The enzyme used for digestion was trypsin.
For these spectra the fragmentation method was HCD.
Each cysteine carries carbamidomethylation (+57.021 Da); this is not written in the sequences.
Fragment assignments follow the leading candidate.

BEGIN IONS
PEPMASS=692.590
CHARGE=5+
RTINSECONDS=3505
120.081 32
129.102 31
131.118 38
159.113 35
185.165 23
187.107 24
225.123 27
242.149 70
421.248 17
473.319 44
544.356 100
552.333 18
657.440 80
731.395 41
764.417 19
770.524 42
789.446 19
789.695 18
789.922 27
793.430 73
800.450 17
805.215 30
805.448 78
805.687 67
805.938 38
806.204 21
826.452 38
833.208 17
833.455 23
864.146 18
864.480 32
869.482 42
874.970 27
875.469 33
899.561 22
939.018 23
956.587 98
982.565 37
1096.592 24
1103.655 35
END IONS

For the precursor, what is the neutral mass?
That works out to 3457.914 Da: (m/z − 1.00728) × 5.

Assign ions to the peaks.
473.319 (y4), 544.356 (y5 +A), 657.440 (y6 +L), 770.524 (y7 +L), 899.561 (y8 +E), 956.587 (y9 +G), 1103.655 (y10 +F), 552.333 (y10^2), 789.922 (y14^2), 874.970 (y16^2 +AV), 939.018 (y17^2 +K), 1096.592 (y20^2 +SEV), 731.395 (y20^3), 764.417 (y21^3 +V), 793.430 (y22^3 +S), 826.452 (y23^3 +V), 864.146 (y24^3 +L), 242.149 (b2 +LQ), 869.482 (b8), 982.565 (b9 +L), 129.102 (y1-18), 225.123 (b2-17), 159.113 (int SV-28), 187.107 (int SV), 120.081 (imm. F), 864.480 (y24^3 13C), 875.469 (y16^2 13C)

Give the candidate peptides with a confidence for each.
1) LQANQKSVLVSVSEVKAVAEM[Oxidation]QFGELLAAVRK (confidence 0.90)

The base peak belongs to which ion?
The peak at m/z 544.356 is assigned to y5, which represents the last 5 residues (AAVRK), charge 1+.

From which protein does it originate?
Tripartite motif-containing protein 16 (TRIM16, O95361), residues 197 to 228.